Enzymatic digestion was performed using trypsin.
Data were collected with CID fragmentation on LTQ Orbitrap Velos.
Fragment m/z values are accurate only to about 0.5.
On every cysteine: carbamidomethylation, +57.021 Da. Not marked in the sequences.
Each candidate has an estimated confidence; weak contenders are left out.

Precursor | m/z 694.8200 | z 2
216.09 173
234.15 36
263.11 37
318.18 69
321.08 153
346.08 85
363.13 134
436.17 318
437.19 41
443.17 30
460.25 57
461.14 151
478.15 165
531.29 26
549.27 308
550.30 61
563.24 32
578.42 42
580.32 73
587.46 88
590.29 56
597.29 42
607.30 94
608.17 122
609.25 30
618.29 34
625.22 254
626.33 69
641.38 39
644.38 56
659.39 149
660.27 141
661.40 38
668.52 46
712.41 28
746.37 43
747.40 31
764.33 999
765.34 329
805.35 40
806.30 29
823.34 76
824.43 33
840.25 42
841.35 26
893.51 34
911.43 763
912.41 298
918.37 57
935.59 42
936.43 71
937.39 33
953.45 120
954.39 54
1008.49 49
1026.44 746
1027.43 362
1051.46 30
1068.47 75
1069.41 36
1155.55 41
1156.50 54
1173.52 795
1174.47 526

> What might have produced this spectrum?
TNFDFSQIDSSK (0.99)

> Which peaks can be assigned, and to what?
[(764.33, "y7"), (1173.52, "y10"), (911.43, "y8"), (1026.44, "y9"), (1174.47, "y10 M+1"), (1027.43, "y9 M+1"), (765.34, "y7 M+1"), (436.17, "y4"), (549.27, "y5"), (912.41, "y8 M+1"), (625.22, "b5"), (216.09, "b2"), (478.15, "b4"), (321.08, "y3"), (461.14, "b4-NH3"), (659.39, "y6-H2O"), (363.13, "b3"), (608.17, "b5-NH3"), (953.45, "b8"), (607.30, "b5-H2O"), (587.46, "y10^2"), (346.08, "b3-NH3"), (823.34, "b7-NH3"), (1068.47, "b9"), (936.43, "b8-NH3"), (626.33, "b5 M+1"), (550.30, "y5 M+1"), (460.25, "b4-H2O"), (644.38, "y11^2"), (954.39, "b8 M+1"), (1156.50, "y10-NH3"), (1008.49, "y9-H2O"), (746.37, "y7-H2O"), (597.29, "a5"), (840.25, "b7"), (437.19, "y4 M+1"), (234.15, "y2"), (1069.41, "b9 M+1"), (937.39, "b8-NH3 M+1"), (824.43, "b7-NH3 M+1"), (609.25, "b5-NH3 M+1"), (1051.46, "b9-NH3"), (712.41, "b6"), (841.35, "b7 M+1"), (531.29, "y5-H2O")]

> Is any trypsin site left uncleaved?
Missed cleavages: none.

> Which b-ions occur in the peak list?
b2, b3, b4, b5, b6, b7, b8 and b9.

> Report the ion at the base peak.
Identity of m/z 764.33: y7 - the last 7 residues (SQIDSSK), charge 1+.